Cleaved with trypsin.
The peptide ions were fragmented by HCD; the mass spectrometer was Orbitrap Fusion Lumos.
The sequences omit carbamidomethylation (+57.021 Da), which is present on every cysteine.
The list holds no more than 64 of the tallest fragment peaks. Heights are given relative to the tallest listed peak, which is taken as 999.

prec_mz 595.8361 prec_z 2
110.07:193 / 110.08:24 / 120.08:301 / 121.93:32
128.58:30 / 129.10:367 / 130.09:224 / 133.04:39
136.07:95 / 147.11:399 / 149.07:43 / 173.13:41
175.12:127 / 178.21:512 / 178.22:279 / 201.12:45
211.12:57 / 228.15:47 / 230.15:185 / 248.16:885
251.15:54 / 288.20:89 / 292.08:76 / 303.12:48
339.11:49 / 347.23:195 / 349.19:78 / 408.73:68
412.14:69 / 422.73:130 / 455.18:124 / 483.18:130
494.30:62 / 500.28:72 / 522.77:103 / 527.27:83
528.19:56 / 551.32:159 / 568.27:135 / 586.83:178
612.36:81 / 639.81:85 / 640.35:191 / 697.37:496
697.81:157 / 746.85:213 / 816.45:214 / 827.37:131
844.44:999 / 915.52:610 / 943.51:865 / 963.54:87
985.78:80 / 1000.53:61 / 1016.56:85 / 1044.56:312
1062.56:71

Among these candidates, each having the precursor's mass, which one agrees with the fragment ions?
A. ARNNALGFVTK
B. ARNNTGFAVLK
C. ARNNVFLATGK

Result: A, ARNNALGFVTK. Looking at matched b and y ions, we get 16 for A, 5 for B and 5 for C.

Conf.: 0.99
Fragment annotation: 120.08 = imm. F, 129.10 = y1-18, 130.09 = y1-17, 147.11 = y1, 173.13 = internal VT-28, 201.12 = internal VT, 211.12 = b2-17, 228.15 = b2, 230.15 = y2-18, 248.16 = y2, 347.23 = y3, 349.19 = b7^2, 422.73 = b8^2, 494.30 = y4, 522.77 = b10^2, 527.27 = b5, 551.32 = y5, 586.83 = prec-18^2, 612.36 = a6, 640.35 = b6, 697.37 = b7, 844.44 = b8, 915.52 = a9, 943.51 = b9, 963.54 = y9, 1044.56 = b10